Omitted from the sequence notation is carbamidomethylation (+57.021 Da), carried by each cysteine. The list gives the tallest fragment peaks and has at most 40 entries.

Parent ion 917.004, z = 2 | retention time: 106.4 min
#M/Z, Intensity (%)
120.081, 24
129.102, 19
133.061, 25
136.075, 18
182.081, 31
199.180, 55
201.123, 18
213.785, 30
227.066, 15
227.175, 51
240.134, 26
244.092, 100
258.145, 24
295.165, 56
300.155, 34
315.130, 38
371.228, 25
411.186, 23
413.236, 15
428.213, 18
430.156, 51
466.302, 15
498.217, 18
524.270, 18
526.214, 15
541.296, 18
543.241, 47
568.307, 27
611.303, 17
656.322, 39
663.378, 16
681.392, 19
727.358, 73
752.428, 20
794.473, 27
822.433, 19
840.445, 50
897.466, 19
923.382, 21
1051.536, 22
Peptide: DQADLLALGTAVGSILLY
Probability correct: 99%
Formula: C83H137N19O27
Calculated mass: 1831.9931 Da
Backbone bonds with an ion: 10 of 17
Source protein: WD repeat-containing protein 43 (Wdr43, Q6ZQL4)
Protein positions: 92-109
Species: Mus musculus
Order not shown by the fragments: D1-Q2, T10-L16
Peak identities:
Imm-Y	136.075
y1	182.081
internal LL-CO	199.180
internal SI	201.123
b2-NH3	227.066
internal LL	227.175
internal GSI-H2O	240.134
b2	244.092
internal GSI	258.145
y2	295.165
internal ADL	300.155
b3	315.130
internal GSIL	371.228
internal ADLL	413.236
internal QADL	428.213
b4	430.156
b5-NH3	526.214
b5	543.241
b6	656.322
b7	727.358
b8-H2O	822.433
b8	840.445
b9	897.466
b11-H2O	1051.536

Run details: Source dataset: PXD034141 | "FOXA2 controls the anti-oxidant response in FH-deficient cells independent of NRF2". Organism(s): Mus musculus. Experimental condition: strain: Fh1-/- clone 1 cell line; material: cells; genotype: Fh1 knockout; time: 48 hours culture; extract: RIME immunoprecipitation, on-bead tryptic digest. The peptides come from proteins digested with trypsin. Instrument = Q Exactive HF; fragmentation = HCD.